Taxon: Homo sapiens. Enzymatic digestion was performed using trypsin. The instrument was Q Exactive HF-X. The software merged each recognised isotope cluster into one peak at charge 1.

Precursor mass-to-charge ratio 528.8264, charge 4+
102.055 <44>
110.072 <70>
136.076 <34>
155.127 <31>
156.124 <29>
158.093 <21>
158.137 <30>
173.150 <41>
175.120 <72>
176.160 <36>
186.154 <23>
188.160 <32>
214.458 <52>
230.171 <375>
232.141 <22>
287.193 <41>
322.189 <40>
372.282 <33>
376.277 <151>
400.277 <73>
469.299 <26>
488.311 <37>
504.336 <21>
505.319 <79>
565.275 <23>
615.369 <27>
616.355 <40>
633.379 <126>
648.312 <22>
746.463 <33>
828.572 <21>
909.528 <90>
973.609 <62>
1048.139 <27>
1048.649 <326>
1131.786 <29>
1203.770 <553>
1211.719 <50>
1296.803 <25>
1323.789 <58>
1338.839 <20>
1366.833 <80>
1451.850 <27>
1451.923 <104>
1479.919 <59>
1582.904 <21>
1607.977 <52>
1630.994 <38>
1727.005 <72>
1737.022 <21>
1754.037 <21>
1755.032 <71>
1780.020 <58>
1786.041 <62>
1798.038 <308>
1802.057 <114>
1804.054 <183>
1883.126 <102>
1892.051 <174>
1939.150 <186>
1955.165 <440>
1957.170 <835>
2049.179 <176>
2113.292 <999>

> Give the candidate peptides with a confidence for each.
[+229.1629]-GSK[+229.1629]K[+229.1629]DYIQEK[+229.1629]
P(correct): 99%

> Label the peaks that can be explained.
102.055: imm E
136.076: imm Y
230.171: whole tag
287.193: b1
376.277: y1
505.319: y2
615.369: y3-H2O
616.355: y3-NH3
633.379: y3
746.463: y4
909.528: y5
1203.770: b5
1338.839: a6
1366.833: b6
1451.923: a7
1479.919: b7
1607.977: b8
1737.022: b9

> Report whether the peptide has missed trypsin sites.
The chain stayed uncut after K3 and K4, which makes 2.

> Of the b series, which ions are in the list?
b1, b5, b6, b7, b8 and b9.